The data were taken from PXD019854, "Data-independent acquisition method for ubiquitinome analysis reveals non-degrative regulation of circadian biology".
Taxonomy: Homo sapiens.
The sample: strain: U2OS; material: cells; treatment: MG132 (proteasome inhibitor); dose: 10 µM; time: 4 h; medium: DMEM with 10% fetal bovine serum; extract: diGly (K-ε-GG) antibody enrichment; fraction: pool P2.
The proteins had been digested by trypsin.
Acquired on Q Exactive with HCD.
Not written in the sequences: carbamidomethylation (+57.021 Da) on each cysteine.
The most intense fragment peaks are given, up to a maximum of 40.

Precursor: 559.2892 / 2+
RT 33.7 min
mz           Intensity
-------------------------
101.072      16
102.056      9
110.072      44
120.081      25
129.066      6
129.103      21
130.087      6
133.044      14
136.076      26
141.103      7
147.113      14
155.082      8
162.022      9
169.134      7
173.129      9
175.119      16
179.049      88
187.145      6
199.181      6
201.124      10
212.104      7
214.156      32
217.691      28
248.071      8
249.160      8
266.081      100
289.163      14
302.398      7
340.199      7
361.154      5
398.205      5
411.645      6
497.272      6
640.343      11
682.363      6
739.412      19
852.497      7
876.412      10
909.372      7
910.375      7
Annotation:
| m/z | ion |
|---|---|
| 266.081 | y2+ |
| 179.049 | y1+ |
| 739.412 | b6+ |
| 133.044 | imm(C(cam)) |
| 640.343 | b5+ |
| 248.071 | y2-H2O+ |
| 852.497 | b7+ |
| 340.199 | b2+ |
| 497.272 | int PNSVV |
| 398.205 | int PNSV |
| 361.154 | y3-H2O+ |
Candidate: K(+114.04)PNSVVISC [0.99]
Modifications: a diglycine remnant of ubiquitin on K1
Cleavages seen: 5 of 8
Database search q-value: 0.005